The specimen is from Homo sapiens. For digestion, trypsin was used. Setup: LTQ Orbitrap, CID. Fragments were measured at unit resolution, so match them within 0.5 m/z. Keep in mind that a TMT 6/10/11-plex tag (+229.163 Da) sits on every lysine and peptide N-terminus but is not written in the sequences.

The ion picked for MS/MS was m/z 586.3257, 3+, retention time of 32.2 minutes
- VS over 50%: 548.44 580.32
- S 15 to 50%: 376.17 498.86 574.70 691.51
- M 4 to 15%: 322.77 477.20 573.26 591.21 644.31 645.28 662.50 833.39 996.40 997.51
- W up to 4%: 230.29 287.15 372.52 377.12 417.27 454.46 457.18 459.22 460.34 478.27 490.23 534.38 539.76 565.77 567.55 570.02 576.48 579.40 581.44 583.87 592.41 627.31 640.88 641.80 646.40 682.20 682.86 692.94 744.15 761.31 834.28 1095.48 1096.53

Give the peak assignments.
376.17  y1 +K
477.20  y2 +T
591.21  y3 +N
662.50  y4 +A
645.28  b4
833.39  b6 +GM
996.40  b7 +Y
498.86  b7²⁺
1095.48  b8 +V
548.44  b8²⁺
583.87  b9²⁺ +A
640.88  b10²⁺ +N
691.51  b11²⁺ +T
459.22  y2-H2O
573.26  y3-H2O
644.31  y4-H2O
574.70  b9-H2O²⁺
580.32  precursor-H2O³⁺
377.12  y1 isotope
460.34  y2-H2O isotope
478.27  y2 isotope
592.41  y3 isotope
646.40  b4 isotope
834.28  b6 isotope
997.51  b7 isotope
1096.53  b8 isotope

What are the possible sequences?
LNSTGMYVANTK
Probability correct: 0.99

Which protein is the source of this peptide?
E3 ubiquitin-protein ligase UBR4 (UBR4, Q5T4S7), residues 2321 to 2332.

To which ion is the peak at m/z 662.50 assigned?
The ion observed at m/z 662.50 is y4. It represents the last 4 residues (ANTK), charge 1+.

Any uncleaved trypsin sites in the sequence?
No site was missed.

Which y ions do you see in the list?
y1, y2, y3 and y4.